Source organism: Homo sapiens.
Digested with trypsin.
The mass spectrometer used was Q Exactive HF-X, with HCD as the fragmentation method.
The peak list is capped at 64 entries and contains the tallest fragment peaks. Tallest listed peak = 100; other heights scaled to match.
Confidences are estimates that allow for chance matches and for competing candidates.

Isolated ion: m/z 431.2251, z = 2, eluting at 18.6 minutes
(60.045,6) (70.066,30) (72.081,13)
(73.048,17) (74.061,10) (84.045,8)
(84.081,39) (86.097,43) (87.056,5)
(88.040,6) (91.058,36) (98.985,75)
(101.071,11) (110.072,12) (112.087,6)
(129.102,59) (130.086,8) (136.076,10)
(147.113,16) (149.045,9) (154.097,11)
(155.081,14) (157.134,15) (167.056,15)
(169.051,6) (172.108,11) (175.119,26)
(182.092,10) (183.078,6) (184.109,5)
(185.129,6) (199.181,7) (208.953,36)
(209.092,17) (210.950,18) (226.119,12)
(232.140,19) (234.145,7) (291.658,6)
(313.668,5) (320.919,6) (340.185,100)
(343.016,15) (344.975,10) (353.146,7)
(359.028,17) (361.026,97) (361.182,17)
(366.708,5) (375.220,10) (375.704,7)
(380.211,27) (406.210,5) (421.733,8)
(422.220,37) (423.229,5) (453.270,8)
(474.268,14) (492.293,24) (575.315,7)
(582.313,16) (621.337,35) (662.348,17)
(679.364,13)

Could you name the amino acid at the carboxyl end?
Arginine, written R.

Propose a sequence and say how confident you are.
QASTLEGR
Confidence in the match: very high, 99%

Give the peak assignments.
imm. L/I = 86.097, precursor-H2O++ = 422.220, y1 = 175.119, y2 = 232.140, y3 = 361.182, y6 = 662.348, y4 = 474.268, a1 = 101.071, a2 = 172.108, imm. T = 74.061, b2-H2O = 182.092, imm. E-H2O = 84.045, y5 = 575.315, imm. S = 60.045, b2-NH3 = 183.078, imm. R-NH3 = 112.087

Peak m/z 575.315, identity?
m/z 575.315 is labelled y5, which refers to the last 5 residues (TLEGR), charge 1+.